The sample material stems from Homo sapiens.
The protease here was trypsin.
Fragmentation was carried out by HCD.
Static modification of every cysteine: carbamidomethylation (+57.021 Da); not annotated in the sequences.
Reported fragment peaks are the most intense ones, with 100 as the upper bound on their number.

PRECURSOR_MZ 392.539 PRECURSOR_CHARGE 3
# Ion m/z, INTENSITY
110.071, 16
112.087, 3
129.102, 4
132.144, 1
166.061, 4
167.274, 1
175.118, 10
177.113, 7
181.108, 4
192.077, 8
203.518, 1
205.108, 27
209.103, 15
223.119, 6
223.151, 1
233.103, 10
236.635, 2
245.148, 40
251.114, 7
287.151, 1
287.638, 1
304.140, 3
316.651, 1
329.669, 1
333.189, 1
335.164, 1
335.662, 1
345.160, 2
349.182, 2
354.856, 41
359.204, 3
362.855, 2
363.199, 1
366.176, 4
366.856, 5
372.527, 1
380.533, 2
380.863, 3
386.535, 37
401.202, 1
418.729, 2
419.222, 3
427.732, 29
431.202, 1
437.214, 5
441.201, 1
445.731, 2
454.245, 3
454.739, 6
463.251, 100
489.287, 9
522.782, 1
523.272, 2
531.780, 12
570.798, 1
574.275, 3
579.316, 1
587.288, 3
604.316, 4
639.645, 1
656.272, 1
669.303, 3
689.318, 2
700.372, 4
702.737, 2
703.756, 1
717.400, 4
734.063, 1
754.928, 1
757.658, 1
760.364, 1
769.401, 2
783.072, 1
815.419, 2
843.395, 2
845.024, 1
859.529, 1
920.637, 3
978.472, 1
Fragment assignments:
  175.118 y1+ +R
  489.287 y4+ +TGR
  245.148 y4++
  604.316 y5+ +D
  717.400 y6+ +L
  359.204 y6++
  427.732 y7++ +H
  463.251 y8++ +A
  531.780 y9++ +H
  354.856 y9+++
  251.114 b2+ +(+42.01)-AH
  236.635 y4-NH3++
  587.288 y5-NH3+
  700.372 y6-NH3+
  418.729 y7-H2O++
  419.222 y7-NH3++
  454.245 y8-H2O++
  454.739 y8-NH3++
  523.272 y9-NH3++
  233.103 b2-H2O+
  304.140 b3-H2O+
  441.201 b4-H2O+
  669.303 b6-H2O+
  223.119 a2+
  386.535 parent-H2O+++
  181.108 internal-HA-CO
  209.103 internal-HA
  366.176 internal-HLD
  437.214 internal-AHLD
  110.071 imm(H)
  112.087 imm(R-NH3)
Putative peptide: (+42.01)-AHAHLDTGRR
ID confidence: very strong, 99%
Molecular formula: C48H78N20O15
Calculated mass: 1174.5956 Da
Share of listed intensity explained: 77%
Protein match: Neutral alpha-glucosidase AB (GANAB, Q14697)
Position in protein: 675-684
Taxon: Homo sapiens
Residues the ladder does not order: T7-R9